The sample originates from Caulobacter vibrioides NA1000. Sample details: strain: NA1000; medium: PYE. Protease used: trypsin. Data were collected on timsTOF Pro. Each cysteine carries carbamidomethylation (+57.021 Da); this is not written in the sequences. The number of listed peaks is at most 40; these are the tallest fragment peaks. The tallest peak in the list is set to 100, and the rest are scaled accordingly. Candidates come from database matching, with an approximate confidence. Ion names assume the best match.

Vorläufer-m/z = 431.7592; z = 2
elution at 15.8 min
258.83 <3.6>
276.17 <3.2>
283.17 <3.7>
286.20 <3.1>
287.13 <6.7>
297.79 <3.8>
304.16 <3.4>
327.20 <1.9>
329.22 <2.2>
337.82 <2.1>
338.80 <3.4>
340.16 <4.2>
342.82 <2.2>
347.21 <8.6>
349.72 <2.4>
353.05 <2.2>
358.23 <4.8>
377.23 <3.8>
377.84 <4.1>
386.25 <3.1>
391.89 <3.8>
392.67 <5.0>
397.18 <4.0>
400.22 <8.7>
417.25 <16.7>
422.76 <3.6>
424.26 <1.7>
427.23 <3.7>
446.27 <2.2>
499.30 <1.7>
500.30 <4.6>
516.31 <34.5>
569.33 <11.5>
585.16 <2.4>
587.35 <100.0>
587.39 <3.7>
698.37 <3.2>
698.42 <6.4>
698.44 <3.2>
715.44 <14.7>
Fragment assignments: 276.17 [b2+], 287.13 [y2-NH3+], 304.16 [y2+], 347.21 [b3+], 349.72 [y6-NH3++], 358.23 [y6++], 400.22 [y3-NH3+], 417.25 [y3+], 422.76 [precursor-H2O++], 446.27 [b4+], 516.31 [y4+], 587.35 [y5+], 698.42 [y6-NH3+], 715.44 [y6+]
Peptide candidates:
1. FKAVIER 0.99
Calculated monoisotopic mass: 861.5072 Da
Mass error: -3.9 ppm
Bond coverage: 5 of 6
Protein match: Outer membrane protein assembly factor BamD (bamD, Q9A6U9)
Location: 197-203
Organism: Caulobacter vibrioides
Neutral mass: 861.504 Da
Stretches of unproven order: E6-R7